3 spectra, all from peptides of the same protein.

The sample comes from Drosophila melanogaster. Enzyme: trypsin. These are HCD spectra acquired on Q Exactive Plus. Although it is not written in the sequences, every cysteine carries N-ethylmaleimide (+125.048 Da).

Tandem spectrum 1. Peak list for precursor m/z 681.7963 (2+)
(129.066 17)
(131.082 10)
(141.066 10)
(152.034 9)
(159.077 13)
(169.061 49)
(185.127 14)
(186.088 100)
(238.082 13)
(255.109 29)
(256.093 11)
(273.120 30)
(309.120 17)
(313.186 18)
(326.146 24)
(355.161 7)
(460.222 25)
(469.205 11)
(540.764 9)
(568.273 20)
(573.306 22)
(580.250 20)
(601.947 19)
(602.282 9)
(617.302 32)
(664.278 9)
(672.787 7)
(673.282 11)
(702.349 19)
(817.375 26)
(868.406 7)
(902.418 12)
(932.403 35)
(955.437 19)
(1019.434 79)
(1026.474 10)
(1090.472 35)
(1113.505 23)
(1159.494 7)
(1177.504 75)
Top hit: GQSASDDELM(+15.99)QR(+10.01) (confidence 99%)
Fragment annotation: 185.127: y1 | 313.186: y2 | 460.222: y3 | 573.306: y4 | 702.349: y5 | 817.375: y6 | 932.403: y7 | 1019.434: y8 | 1090.472: y9 | 1177.504: y10 | 186.088: b2 | 273.120: b3 | 868.406: y7-CH4SO | 955.437: y8-CH4SO | 1026.474: y9-CH4SO | 1113.505: y10-CH4SO | 1159.494: y10-H2O | 580.250: y10-H2O++ | 169.061: b2-NH3 | 255.109: b3-H2O | 256.093: b3-NH3 | 326.146: b4-H2O | 672.787: parent-H2O++ | 673.282: parent-NH3++ | 131.082: internal SA-CO | 141.066: internal SA-H2O | 159.077: internal SA

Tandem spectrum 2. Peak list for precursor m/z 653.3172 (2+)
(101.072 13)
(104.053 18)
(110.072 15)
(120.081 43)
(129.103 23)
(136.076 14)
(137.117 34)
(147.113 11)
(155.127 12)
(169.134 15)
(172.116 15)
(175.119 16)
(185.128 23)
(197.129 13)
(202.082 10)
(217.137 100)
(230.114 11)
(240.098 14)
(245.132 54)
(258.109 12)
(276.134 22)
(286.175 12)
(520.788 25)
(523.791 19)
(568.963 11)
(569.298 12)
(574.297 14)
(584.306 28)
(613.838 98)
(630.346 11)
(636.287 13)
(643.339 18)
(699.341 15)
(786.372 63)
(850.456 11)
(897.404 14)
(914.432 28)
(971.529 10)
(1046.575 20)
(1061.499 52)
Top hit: MLFQSAQESEK(+8.01) (confidence 99%)
Fragment annotation: 155.127: y1 | 699.341: y6 | 786.372: y7 | 914.432: y8 | 1061.499: y9 | 245.132: b2 | 137.117: y1-H2O | 897.404: y8-NH3 | 217.137: a2 | 230.114: internal QE-CO | 240.098: internal QE-H2O | 258.109: internal QE | 276.134: internal FQ | 101.072: immonium Q | 104.053: immonium M | 120.081: immonium F

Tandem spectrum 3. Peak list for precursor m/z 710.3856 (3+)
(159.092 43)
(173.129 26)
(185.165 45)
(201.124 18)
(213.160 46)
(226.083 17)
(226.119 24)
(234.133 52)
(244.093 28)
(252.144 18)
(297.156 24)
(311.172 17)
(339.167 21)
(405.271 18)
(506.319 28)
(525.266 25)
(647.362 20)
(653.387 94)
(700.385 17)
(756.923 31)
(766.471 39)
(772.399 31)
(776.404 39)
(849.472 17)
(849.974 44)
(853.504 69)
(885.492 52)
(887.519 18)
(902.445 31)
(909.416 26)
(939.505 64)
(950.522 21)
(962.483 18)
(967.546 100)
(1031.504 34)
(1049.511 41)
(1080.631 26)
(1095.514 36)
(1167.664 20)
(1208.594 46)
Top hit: DK(+8.01)PQAVEWSLNSIFTHLK(+8.01) (confidence 99%)
Fragment annotation: 405.271: y3 | 506.319: y4 | 653.387: y5 | 766.471: y6 | 853.504: y7 | 967.546: y8 | 1080.631: y9 | 1167.664: y10 | 939.505: y16++ | 252.144: b2 | 647.362: b6 | 776.404: b7 | 962.483: b8 | 1049.511: b9 | 525.266: b9++ | 950.522: y8-NH3 | 234.133: b2-H2O | 1031.504: b9-H2O | 173.129: internal SL-CO | 201.124: internal SL | 226.119: internal PQ | 297.156: internal PQA | 159.092: immonium W

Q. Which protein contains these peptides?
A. RE73310p (CG30493;CG30496;l(2)08492, Q7JRC9).

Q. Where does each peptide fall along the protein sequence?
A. MLFQSAQESEK (37-47), DKPQAVEWSLNSIFTHLK (133-150), GQSASDDELMQR (553-564).

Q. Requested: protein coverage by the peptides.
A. The sequence coverage is 41 of 635 residues, equal to 6%.